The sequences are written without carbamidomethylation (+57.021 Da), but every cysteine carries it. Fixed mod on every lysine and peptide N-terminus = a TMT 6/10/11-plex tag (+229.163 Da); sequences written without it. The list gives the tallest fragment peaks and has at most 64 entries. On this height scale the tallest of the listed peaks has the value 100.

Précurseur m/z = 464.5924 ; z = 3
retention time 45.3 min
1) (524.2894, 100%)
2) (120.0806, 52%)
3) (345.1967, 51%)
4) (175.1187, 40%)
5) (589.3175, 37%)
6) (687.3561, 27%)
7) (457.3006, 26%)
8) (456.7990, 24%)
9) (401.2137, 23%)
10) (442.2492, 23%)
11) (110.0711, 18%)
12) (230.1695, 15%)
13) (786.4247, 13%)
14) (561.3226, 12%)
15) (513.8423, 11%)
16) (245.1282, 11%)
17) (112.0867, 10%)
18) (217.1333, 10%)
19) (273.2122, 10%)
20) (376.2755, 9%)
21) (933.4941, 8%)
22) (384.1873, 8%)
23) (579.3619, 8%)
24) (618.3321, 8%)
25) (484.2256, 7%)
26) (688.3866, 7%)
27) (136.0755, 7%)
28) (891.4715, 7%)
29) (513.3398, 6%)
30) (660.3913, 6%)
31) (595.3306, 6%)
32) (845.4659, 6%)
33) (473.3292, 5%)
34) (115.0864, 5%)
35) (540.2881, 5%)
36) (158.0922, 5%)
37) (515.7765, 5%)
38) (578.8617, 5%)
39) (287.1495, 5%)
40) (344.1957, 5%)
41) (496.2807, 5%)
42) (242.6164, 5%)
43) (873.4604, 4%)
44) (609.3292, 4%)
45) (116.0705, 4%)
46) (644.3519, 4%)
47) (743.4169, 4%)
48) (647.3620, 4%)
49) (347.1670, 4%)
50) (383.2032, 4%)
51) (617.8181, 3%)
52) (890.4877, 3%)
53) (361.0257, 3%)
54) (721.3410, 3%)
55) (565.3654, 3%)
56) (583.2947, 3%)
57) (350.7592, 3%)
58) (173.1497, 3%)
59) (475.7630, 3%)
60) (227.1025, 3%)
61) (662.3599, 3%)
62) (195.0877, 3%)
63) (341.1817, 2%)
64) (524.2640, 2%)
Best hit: DPFVFRPER
Probability correct: 99%
Close rivals: none in contention
Elemental formula: C62[13C]4H99N16[15N]O16
Monoisotopic mass: 1390.7560 Da
Mass error: -0.5 ppm
Matched intensity: 68%
Cleavages seen: 6 of 8
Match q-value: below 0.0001
Protein match: Cytochrome P450 1A2 (Cyp1a2, P00186)
Protein positions: 421-429
Organism: Mus musculus
Precursor neutral mass: 1390.755 Da
Order taken from the database: F5-R6, P7-E8
Interpreted peaks:
  112.09 imm R-NH3
  120.08 imm F
  158.09 y1-NH3
  175.12 y1
  217.13 PF-CO internal
  227.10 PE internal
  230.17 tag ion
  245.13 PF internal
  344.20 PFV internal
  345.20 b1
  383.20 y3-H2O
  384.19 y3-NH3
  401.21 y3
  442.25 b2
  475.76 y7++
  496.28 b6++
  515.78 y8-NH3++
  524.29 y8++
  540.29 y4-NH3
  561.32 a3
  589.32 b3
  609.33 b8++
  647.36 PFVFR internal
  660.39 a4
  687.36 y5-NH3
  688.39 b4
  786.42 y6-NH3
  933.49 y7-NH3

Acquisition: The analysed material came from Mus musculus. Sample conditions: strain: C57BL/6N; sex: male and female mixed in TMT set. Protein cleavage by trypsin. Fragmentation was carried out by HCD, with Orbitrap Exploris 240 as the instrument.